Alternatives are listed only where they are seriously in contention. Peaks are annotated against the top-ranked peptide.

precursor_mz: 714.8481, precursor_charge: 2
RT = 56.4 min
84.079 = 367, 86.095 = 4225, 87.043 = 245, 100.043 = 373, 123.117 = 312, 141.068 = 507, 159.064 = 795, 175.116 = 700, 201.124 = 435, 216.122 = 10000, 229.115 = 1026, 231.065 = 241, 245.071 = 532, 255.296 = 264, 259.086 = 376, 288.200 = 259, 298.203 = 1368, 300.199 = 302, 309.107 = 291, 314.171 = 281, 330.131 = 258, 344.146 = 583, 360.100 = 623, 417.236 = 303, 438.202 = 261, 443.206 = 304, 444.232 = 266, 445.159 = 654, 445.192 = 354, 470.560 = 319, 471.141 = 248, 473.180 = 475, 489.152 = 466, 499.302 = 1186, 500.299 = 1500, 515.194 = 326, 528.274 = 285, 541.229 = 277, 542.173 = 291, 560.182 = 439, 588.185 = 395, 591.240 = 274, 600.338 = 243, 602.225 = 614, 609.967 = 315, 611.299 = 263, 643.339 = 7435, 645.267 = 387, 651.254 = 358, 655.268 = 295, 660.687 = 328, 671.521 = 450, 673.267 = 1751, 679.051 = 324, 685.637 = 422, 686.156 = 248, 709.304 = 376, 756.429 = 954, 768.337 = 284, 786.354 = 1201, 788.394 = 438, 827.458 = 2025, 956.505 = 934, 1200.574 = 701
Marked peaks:
mz,ion
175.116,y1 +R
288.200,y2 +L
643.339,y5 +PEE
756.429,y6 +L
827.458,y7 +A
956.505,y8 +E
1200.574,y10 +DE
229.115,b2 +ID
344.146,b3 +D
473.180,b4 +E
602.225,b5 +E
673.267,b6 +A
786.354,b7 +L
528.274,y4-H2O
655.268,b6-H2O
768.337,b7-H2O
201.124,a2
445.192,a4
645.267,a6
314.171,internal EAL
330.131,internal EEA
360.100,internal DDE
86.095,imm. L/I
What it could be:
* IDDEEALPEELR 0.99
Modifications: none
Elemental formula: C60H97N15O25
Mass error: +2.5 ppm
Intensity explained: 49%
Backbone bonds with an ion: 8 of 11
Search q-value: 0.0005
Measured neutral mass: 1427.682 Da
Order not shown by the fragments: I1-D2, P8-E10

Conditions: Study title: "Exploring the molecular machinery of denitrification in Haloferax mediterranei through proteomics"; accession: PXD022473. The sample originates from Haloferax mediterranei ATCC 33500. Proteins were digested with trypsin. Note that fragmentation was by CID.